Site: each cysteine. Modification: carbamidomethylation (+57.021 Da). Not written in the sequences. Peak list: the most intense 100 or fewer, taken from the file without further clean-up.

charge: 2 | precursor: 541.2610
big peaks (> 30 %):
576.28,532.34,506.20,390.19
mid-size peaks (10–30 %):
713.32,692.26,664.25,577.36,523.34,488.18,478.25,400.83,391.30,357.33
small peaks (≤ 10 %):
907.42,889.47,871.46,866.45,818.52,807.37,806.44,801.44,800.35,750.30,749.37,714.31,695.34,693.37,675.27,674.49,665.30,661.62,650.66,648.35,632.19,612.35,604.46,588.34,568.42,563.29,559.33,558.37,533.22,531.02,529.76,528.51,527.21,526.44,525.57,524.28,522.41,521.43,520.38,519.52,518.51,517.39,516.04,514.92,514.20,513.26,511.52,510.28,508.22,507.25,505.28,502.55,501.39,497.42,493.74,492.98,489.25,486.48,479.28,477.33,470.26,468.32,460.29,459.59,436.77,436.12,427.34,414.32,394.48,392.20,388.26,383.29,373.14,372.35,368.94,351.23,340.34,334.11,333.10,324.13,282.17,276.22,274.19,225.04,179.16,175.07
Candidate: (pyro)-QVASHWGGTR [0.99]
Modifications: cyclisation to pyroglutamate on the N-terminus; Formula: C47H68N16O14; Calculated monoisotopic mass: 1080.5101 Da; Measured neutral mass: 1080.507 Da
Matched peaks:
y5+ 576.28
y4+ 390.19
parent-H2O++ 532.34
b5+ 506.20
y5+ 13C 577.36
b6+ 692.26
y6++ 357.33
b5-H2O+ 488.18
y6+ 713.32
a5+ 478.25
y7++ 400.83
a6+ 664.25
y4+ 13C 391.30
b5+ 13C 507.25
y8++ 436.12
y7+ 800.35
y3+ 333.10
b7+ 749.37
y6+ 13C 714.31
b6+ 13C 693.37
b9+ 907.42
b3+ 282.17
y1+ 175.07
y8+ 871.46
y7+ 13C 801.44
b7+ 13C 750.30

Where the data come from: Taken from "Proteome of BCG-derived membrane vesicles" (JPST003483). Sample: Mycobacterium tuberculosis variant bovis BCG. The proteomes of membrane vesicles (extracellular vesicles) from Mycobacterium bovis BCG were compared between two culture conditions: static culture in Sauton's medium, used for vaccine production, and planktonic culture in Mueller-Hinton II broth. Two samples came from each condition. Enzymatic digestion was performed using trypsin. The data come from LTQ Orbitrap Velos Pro. Fragments were measured at unit resolution, so match them within 0.5 m/z.